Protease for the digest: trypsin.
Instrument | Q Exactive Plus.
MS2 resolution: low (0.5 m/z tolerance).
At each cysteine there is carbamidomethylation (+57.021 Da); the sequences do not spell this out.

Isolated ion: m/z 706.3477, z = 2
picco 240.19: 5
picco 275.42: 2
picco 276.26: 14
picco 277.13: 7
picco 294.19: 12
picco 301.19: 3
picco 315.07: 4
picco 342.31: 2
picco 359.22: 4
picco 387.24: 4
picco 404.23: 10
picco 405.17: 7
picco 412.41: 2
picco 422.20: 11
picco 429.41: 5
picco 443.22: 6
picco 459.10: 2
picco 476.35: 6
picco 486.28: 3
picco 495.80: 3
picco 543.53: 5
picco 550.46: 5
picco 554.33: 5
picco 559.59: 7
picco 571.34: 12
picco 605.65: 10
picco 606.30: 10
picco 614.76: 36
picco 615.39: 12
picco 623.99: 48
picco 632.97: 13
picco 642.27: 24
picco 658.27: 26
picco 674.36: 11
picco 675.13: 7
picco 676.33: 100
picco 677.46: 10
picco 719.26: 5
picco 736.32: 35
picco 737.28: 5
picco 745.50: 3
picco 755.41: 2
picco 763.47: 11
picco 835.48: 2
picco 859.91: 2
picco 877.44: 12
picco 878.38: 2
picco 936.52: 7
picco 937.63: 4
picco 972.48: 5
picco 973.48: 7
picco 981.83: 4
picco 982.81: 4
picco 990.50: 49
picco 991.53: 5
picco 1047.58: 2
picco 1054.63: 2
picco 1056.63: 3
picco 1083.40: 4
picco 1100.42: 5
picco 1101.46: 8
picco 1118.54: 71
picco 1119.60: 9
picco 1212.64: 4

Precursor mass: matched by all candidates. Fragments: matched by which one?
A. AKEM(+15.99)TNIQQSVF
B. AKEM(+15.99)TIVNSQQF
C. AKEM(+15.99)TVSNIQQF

C, namely AKEM(+15.99)TVSNIQQF. b and y ions matched in the spectrum: 6 for A, 12 for B and 16 for C.

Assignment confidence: almost certain, 99%
Assignments:
| m/z | ion |
|---|---|
| 294.19 | y2+ |
| 422.20 | y3+ |
| 736.32 | y6+ |
| 835.48 | y7+ |
| 936.52 | y8+ |
| 1212.64 | y10+ |
| 476.35 | b4+ |
| 676.33 | b6+ |
| 763.47 | b7+ |
| 877.44 | b8+ |
| 990.50 | b9+ |
| 1118.54 | b10+ |
| 623.99 | b11++ |
| 276.26 | y2-H2O+ |
| 404.23 | y3-H2O+ |
| 719.26 | y6-NH3+ |
| 459.10 | b4-NH3+ |
| 658.27 | b6-H2O+ |
| 745.50 | b7-H2O+ |
| 972.48 | b9-H2O+ |
| 973.48 | b9-NH3+ |
| 1101.46 | b10-NH3+ |
| 301.19 | a3+ |
| 677.46 | b6+ iso1 |
| 737.28 | y6+ iso1 |
| 878.38 | b8+ iso1 |
| 937.63 | y8+ iso1 |
| 991.53 | b9+ iso1 |
| 1119.60 | b10+ iso1 |